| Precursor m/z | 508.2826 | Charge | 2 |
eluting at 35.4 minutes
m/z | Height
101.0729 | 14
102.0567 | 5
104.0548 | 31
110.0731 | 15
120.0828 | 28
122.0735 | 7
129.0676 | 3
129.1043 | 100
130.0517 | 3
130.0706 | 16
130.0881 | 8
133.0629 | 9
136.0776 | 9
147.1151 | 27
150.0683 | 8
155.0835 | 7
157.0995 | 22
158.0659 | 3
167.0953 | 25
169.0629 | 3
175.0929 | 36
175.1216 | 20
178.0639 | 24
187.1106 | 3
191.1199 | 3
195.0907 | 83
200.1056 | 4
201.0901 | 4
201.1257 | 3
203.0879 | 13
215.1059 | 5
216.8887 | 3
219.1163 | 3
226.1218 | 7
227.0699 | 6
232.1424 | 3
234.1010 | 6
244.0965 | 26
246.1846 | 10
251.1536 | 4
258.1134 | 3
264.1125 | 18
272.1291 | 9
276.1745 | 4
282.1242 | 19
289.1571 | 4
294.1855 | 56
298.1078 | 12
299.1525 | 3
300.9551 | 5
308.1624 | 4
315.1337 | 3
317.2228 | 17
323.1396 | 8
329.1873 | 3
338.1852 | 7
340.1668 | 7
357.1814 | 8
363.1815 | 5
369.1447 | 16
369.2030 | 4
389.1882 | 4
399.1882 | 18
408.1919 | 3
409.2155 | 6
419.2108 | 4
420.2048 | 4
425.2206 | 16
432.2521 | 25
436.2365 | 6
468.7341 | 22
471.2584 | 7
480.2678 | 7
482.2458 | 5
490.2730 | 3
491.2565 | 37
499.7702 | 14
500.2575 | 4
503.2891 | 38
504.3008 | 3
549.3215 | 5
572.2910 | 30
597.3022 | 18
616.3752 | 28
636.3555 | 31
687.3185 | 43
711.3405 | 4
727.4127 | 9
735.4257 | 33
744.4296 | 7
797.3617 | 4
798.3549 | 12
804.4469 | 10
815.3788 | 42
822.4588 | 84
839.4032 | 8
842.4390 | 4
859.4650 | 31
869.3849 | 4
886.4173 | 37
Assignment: GVDQLAN(deam)AVK (0.99)
Chemical formula: C43H74N12O16
Calculated monoisotopic mass: 1014.5346 Da
Explained intensity: 26%
Cleavages seen: 8 of 9
Protein: Chaperonin GroEL (groL, A0A1D2LTB7)
Protein positions: 18-27
Stretches of unproven order: G1-V2
Ion assignments: 147.12 = y1, 246.18 = y2, 317.22 = y3, 432.25 = y4, 503.29 = y5, 616.38 = y6, 744.43 = y7, 859.47 = y8, 157.10 = b2, 272.13 = b3, 130.09 = y1-NH3, 727.41 = y7-NH3, 842.44 = y8-NH3, 471.26 = y9-NH3++, 129.10 = a2, 499.77 = parent-NH3++, 258.11 = internal-AN(deam)A, 357.18 = internal-DQL, 101.07 = imm(Q)

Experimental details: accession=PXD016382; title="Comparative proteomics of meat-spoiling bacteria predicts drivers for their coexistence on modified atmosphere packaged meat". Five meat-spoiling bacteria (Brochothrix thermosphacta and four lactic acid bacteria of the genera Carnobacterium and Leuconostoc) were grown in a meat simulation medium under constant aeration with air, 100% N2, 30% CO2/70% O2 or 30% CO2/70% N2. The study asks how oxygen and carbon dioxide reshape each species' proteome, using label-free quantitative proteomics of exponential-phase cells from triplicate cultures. Proteins were cut into peptides with trypsin. Instrument used: Q Exactive HF-X. Fragmentation used: HCD.